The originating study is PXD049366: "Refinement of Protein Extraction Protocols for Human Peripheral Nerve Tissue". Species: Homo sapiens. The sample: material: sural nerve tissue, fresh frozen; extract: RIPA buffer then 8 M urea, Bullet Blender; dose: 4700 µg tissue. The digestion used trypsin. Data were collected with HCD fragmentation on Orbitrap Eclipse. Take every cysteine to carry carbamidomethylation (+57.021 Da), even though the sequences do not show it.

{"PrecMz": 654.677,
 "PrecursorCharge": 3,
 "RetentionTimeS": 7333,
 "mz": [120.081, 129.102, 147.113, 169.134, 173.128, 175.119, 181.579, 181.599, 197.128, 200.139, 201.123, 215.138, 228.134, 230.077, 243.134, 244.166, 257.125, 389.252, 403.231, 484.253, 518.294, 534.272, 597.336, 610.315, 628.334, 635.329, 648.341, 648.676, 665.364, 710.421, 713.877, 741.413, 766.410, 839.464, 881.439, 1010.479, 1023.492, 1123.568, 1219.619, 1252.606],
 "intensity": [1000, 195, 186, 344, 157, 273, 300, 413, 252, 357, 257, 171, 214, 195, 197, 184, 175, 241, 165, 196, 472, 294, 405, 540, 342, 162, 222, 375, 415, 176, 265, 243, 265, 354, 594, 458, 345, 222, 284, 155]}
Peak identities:
| m/z | ion |
|---|---|
| 175.119 | y1 +R |
| 389.252 | y3 +TL |
| 518.294 | y4 +E |
| 665.364 | y5 +F |
| 766.410 | y6 +T |
| 881.439 | y7 +D |
| 1010.479 | y8 +E |
| 1123.568 | y9 +I |
| 1252.606 | y10 +E |
| 228.134 | b2 +NI |
| 484.253 | b4 +QQ |
| 597.336 | b5 +I |
| 710.421 | b6 +I |
| 839.464 | b7 +E |
| 648.341 | y5-NH3 |
| 200.139 | a2 |
| 648.676 | parent-H2O^3 |
| 197.128 | int TL-H2O |
| 215.138 | int TL |
| 243.134 | int IE |
| 257.125 | int QQ |
| 120.081 | imm F |
Ranking:
#1 NIQQIIEIEDTFETLR 99%
Modifications: none; Explained intensity: 60%; Bonds covered: 12 of 15; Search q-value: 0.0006; Protein match: Transforming growth factor-beta-induced protein ig-h3 (TGFBI, Q15582); Organism: Homo sapiens; Precursor neutral mass: 1961.009 Da; Termini: one end was not made by the enzyme